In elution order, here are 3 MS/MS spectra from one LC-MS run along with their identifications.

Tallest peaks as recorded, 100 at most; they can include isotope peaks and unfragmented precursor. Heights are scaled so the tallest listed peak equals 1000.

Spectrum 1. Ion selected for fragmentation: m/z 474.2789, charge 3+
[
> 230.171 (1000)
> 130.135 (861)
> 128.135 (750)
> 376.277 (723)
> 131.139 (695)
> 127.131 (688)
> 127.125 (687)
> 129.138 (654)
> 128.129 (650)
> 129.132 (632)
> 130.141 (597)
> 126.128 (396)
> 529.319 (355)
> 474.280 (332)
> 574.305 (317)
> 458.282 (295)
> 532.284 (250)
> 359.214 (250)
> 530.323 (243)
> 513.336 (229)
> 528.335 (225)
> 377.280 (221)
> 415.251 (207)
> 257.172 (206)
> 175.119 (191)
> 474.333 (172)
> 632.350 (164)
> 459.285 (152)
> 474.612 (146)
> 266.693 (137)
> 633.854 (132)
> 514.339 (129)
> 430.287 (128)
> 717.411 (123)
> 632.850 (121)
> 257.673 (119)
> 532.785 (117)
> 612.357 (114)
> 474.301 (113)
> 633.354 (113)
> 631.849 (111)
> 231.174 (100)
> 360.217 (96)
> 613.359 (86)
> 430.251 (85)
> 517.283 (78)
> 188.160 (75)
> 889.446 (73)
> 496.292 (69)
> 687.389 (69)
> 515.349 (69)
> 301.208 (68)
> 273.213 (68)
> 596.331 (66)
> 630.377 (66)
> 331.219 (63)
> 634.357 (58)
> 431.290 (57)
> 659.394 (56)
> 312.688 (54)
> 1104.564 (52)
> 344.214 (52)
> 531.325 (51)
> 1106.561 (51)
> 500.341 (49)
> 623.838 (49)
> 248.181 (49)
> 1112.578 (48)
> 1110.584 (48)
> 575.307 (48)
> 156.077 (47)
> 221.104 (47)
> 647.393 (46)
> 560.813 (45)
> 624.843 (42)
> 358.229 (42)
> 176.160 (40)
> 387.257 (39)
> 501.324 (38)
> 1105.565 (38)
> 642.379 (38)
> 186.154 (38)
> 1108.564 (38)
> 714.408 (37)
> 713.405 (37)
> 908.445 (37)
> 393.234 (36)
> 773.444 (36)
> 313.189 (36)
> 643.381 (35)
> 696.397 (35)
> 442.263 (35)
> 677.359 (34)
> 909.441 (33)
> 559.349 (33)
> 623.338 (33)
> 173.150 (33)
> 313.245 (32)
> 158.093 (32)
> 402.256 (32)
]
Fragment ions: 376.277 y1 +K(+229.16), 266.693 y2²⁺ +R, 496.292 y7²⁺, 560.813 y8²⁺ +E, 301.208 b1 +(+229.16)-A, 430.251 b2 +E, 517.283 b3 +S, 574.305 b4 +G, 687.389 b5 +L, 889.446 b7 +SD, 515.349 y2-NH3, 630.377 y3-NH3, 717.411 y4-NH3, 273.213 a1, 402.256 a2, 659.394 a5, 474.280 p³⁺, 230.171 whole tag, 126.128 reporter, 127.125 reporter, 127.131 reporter, 128.129 reporter, 128.135 reporter, 129.132 reporter, 129.138 reporter, 130.135 reporter, 130.141 reporter, 131.139 reporter, 231.174 whole tag 13C, 377.280 y1 13C, 474.612 p³⁺ 13C, 575.307 b4 13C
Interpretation: (+229.16)-AESGLSDRK(+229.16)
How sure: secure, 99%
Chemical formula: C54[13C]8H107N15[15N]2O20; Theoretical neutral mass: 1419.8087 Da; Observed mass: 1419.815 Da; Order not fixed by the main ion series: S6-D7

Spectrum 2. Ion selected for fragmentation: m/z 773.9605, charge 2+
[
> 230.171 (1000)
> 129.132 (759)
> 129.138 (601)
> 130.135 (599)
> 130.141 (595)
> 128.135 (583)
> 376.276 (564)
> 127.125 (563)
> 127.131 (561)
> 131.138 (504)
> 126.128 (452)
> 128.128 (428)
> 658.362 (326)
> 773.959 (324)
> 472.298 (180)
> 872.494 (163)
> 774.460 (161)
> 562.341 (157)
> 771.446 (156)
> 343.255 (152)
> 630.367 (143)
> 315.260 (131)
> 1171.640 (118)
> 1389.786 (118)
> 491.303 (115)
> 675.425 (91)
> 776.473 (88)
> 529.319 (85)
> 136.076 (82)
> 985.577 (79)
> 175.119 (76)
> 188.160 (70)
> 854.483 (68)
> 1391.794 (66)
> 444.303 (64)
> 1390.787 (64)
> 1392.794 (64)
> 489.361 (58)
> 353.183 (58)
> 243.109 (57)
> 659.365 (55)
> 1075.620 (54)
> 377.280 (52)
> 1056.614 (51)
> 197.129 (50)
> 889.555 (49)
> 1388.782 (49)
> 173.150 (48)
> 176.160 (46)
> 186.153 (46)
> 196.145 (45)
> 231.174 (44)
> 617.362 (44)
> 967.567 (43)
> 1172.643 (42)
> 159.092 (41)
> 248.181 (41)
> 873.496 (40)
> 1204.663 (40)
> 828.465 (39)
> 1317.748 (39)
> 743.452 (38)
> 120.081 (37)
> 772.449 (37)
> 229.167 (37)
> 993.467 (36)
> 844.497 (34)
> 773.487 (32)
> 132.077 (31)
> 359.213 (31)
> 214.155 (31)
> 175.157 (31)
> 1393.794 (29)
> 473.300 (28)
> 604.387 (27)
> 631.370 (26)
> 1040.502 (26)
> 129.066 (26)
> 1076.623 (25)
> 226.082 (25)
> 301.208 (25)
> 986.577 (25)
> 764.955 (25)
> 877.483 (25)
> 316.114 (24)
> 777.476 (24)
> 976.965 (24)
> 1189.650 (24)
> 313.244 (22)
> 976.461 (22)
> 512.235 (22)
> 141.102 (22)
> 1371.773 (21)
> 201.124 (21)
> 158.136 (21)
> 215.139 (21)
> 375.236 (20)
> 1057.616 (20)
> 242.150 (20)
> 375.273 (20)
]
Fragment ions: 376.276 y1 +K(+229.16), 491.303 y2 +D, 562.341 y3 +A, 675.425 y4 +L, 776.473 y5 +T, 889.555 y6 +L, 1075.620 y8 +GE, 1204.663 y9 +E, 343.255 b1 +(+229.16)-L, 472.298 b2 +E, 529.319 b3 +G, 658.362 b4 +E, 771.446 b5 +L, 872.494 b6 +T, 985.577 b7 +L, 1056.614 b8 +A, 1171.640 b9 +D, 854.483 b6-H2O, 967.567 b7-H2O, 315.260 a1, 444.303 a2, 630.367 a4, 743.452 a5, 844.497 a6, 764.955 p-H2O²⁺, 773.959 p²⁺, 197.129 int(LT-H2O), 215.139 int(LT), 316.114 int(EGE), 230.171 whole tag, 126.128 reporter, 127.125 reporter, 127.131 reporter, 128.128 reporter, 128.135 reporter, 129.132 reporter, 129.138 reporter, 130.135 reporter, 130.141 reporter, 131.138 reporter, 231.174 whole tag 13C, 377.280 y1 13C, 473.300 b2 13C, 631.370 a4 13C, 659.365 b4 13C, 772.449 b5 13C, 774.460 p²⁺ 13C, 777.476 y5 13C, 873.496 b6 13C, 986.577 b7 13C, 1057.616 b8 13C, 1076.623 y8 13C, 1172.643 b9 13C
Interpretation: (+229.16)-LEGELTLADK(+229.16)
How sure: secure, 99%
Chemical formula: C63[13C]8H121N13[15N]2O22; Theoretical neutral mass: 1545.9020 Da; Observed mass: 1545.906 Da; Order not fixed by the main ion series: none

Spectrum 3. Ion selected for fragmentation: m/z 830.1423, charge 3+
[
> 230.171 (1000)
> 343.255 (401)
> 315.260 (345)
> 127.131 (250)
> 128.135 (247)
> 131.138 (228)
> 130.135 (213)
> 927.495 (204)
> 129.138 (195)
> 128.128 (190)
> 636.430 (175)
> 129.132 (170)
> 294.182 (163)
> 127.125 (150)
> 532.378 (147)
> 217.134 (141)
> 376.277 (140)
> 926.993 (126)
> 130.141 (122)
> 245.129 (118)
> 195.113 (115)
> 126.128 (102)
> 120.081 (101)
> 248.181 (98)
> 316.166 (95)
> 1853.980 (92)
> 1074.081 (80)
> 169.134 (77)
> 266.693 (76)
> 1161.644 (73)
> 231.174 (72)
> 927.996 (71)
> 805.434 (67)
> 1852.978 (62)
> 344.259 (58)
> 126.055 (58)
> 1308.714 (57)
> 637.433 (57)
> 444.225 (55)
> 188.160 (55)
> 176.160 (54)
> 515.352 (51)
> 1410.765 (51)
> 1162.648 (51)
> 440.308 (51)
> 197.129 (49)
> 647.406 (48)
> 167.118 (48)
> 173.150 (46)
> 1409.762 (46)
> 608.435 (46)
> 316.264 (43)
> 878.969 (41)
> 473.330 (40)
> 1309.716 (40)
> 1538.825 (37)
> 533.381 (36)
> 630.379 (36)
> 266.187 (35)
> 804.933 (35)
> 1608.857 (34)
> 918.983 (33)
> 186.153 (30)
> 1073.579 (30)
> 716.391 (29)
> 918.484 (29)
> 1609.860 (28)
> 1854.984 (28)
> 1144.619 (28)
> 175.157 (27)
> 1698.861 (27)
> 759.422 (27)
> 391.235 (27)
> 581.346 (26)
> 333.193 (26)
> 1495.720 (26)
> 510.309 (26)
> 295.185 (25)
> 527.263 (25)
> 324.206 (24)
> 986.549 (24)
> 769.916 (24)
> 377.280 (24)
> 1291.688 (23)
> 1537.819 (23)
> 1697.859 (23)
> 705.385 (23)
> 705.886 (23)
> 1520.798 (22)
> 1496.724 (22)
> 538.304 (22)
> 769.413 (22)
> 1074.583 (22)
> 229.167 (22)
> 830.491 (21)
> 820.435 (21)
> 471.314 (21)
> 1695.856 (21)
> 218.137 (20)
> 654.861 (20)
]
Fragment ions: 376.277 y1 +K(+229.16), 532.378 y2 +R, 266.693 y2²⁺, 647.406 y3 +D, 324.206 y3²⁺, 1161.644 y8, 1308.714 y9 +F, 654.861 y9²⁺, 1409.762 y10 +T, 705.385 y10²⁺, 1537.819 y11 +Q, 769.413 y11²⁺, 1608.857 y12 +A, 804.933 y12²⁺, 1852.978 y14 +PF, 926.993 y14²⁺, 1073.579 y17²⁺ +PPV, 343.255 b1 +(+229.16)-L, 440.308 b2 +P, 636.430 b4 +PV, 515.352 y2-NH3, 630.379 y3-NH3, 759.422 y4-NH3, 986.549 y6-NH3, 1144.619 y8-NH3, 1291.688 y9-NH3, 1520.798 y11-NH3, 918.484 y14-NH3²⁺, 315.260 a1, 608.435 a4, 167.118 int(PP-CO), 169.134 int(PV-CO), 195.113 int(PP), 197.129 int(PV), 217.134 int(PF-CO), 245.129 int(PF), 294.182 int(PPV), 316.166 int(PFA), 391.235 int(PPVP), 444.225 int(PFAQ), 538.304 int(PPVPF), 120.081 immonium F, 230.171 whole tag, 126.128 reporter, 127.125 reporter, 127.131 reporter, 128.128 reporter, 128.135 reporter, 129.132 reporter, 129.138 reporter, 130.135 reporter, 130.141 reporter, 131.138 reporter, 218.137 int(PF-CO) 13C, 231.174 whole tag 13C, 295.185 int(PPV) 13C, 316.264 a1 13C, 344.259 b1 13C, 377.280 y1 13C, 533.381 y2 13C, 637.433 b4 13C, 705.886 y10²⁺ 13C, 769.916 y11²⁺ 13C, 805.434 y12²⁺ 13C, 918.983 y14-NH3²⁺ 13C, 927.495 y14²⁺ 13C, 927.996 y14²⁺ 13C2, 1162.648 y8 13C, 1309.716 y9 13C, 1410.765 y10 13C, 1538.825 y11 13C, 1609.860 y12 13C, 1853.980 y14 13C, 1854.984 y14 13C2
Interpretation: (+229.16)-LPPVPFAQTFGTNLEDRK(+229.16)
How sure: secure, 99%
Chemical formula: C109[13C]8H184N26[15N]2O31; Theoretical neutral mass: 2487.3891 Da; Observed mass: 2487.405 Da; Order not fixed by the main ion series: P3-V4, P5-F6, G11-E15

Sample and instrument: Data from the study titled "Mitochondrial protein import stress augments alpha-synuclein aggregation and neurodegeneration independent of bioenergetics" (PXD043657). The sample material stems from Mus musculus. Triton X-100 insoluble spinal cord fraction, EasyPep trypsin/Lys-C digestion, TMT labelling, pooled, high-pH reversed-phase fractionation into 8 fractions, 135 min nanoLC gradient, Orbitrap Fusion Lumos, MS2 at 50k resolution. Protein digestion was performed with trypsin. Tandem mass spectra were obtained on Orbitrap Fusion Lumos.